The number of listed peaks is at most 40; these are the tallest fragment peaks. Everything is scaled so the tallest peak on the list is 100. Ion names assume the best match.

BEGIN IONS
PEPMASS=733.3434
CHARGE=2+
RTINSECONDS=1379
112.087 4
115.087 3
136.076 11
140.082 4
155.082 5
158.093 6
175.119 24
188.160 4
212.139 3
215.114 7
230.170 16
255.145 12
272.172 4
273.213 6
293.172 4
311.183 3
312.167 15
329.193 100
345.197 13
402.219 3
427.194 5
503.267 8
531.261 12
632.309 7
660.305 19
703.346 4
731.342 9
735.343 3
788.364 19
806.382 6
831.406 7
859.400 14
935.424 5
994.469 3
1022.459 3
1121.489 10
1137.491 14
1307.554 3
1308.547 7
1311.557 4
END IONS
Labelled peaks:
  175.119 y1 +R
  272.172 y2 +P
  329.193 y3 +G
  735.343 y7
  806.382 y8 +A
  935.424 y9 +E
  1121.489 y11 +GE
  345.197 b1 +[TMT6plex]-D
  402.219 b2 +G
  531.261 b3 +E
  660.305 b4 +E
  731.342 b5 +A
  788.364 b6 +G
  859.400 b7 +A
  1022.459 b8 +Y
  1137.491 b9 +D
  158.093 y1-NH3
  255.145 y2-NH3
  311.183 y3-H2O
  312.167 y3-NH3
  427.194 y4-NH3
  503.267 a3
  632.309 a4
  703.346 a5
  831.406 a7
  994.469 a8
  155.082 internal-GP
  112.087 imm(R-NH3)
  136.076 imm(Y)
  230.170 whole tag
First choice: [TMT6plex]-DGEEAGAYDGPR
Chance of being right: 99%
Competing matches: n/a
PTMs: a TMT 6/10/11-plex tag on the N-terminus; Monoisotopic mass: 1464.6684 Da; Share of listed intensity explained: 89%; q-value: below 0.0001; Protein match: Protein disulfide-isomerase A3 (Pdia3, P27773); Residues: 108-119; Residues the ladder does not order: none

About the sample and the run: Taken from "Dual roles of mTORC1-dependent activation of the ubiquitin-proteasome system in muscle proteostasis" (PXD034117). Derived from Mus musculus. Recorded for this sample: material: skeletal muscle. Peptides were generated by digestion with trypsin. The spectra were recorded on Q Exactive HF.